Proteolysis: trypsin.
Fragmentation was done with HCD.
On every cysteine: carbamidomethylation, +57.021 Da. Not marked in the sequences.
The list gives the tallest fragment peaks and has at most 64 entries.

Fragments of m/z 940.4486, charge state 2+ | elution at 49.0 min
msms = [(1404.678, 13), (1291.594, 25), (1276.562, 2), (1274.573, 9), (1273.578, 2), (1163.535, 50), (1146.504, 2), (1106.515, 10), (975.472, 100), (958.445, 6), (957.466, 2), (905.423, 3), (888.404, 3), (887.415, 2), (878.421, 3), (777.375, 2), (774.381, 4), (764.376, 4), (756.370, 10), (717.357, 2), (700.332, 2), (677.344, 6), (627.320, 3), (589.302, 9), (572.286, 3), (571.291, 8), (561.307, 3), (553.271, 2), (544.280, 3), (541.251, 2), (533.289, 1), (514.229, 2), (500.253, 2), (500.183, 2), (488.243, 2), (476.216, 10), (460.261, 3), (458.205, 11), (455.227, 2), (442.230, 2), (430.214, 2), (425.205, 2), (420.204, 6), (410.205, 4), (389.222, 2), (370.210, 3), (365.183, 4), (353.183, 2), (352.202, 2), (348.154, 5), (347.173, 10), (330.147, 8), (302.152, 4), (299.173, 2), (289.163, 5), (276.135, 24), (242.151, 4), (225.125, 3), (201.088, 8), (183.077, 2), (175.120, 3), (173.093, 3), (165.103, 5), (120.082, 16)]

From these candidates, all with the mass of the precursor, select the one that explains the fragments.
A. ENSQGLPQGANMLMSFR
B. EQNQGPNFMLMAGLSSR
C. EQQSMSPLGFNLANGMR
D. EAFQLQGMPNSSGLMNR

D fits best. Number of matched b and y ions: 1 for A, 1 for B, 2 for C and 20 for D.

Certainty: confident
Identified fragments:
m/z 975.472: y9
m/z 1163.535: y11
m/z 1291.594: y12
m/z 276.135: int(FQ)
m/z 120.082: imm. F
m/z 1404.678: y13
m/z 458.205: b4-H2O
m/z 476.216: b4
m/z 1106.515: y10
m/z 756.370: b7-H2O
m/z 347.173: int(AFQ)
m/z 589.302: b5
m/z 1274.573: y12-NH3
m/z 571.291: b5-H2O
m/z 201.088: b2
m/z 330.147: b3-H2O
m/z 958.445: y9-NH3
m/z 677.344: y6
m/z 420.204: y3
m/z 289.163: y2
m/z 348.154: b3
m/z 242.151: int(QL)
m/z 764.376: y7
m/z 774.381: b7
m/z 905.423: b8
m/z 561.307: a5
m/z 175.120: y1
m/z 888.404: b8-NH3
m/z 878.421: y8
m/z 173.093: a2
m/z 460.261: int(AFQL)
m/z 370.210: int(QLQ)
m/z 389.222: int(FQL)
m/z 299.173: int(LQG)
m/z 717.357: b6
m/z 430.214: int(LQGM)
m/z 1146.504: y11-NH3
m/z 488.243: y9^2
m/z 957.466: y9-H2O
m/z 183.077: b2-H2O
m/z 1273.578: y12-H2O
m/z 700.332: b6-NH3
m/z 887.415: b8-H2O
m/z 533.289: y4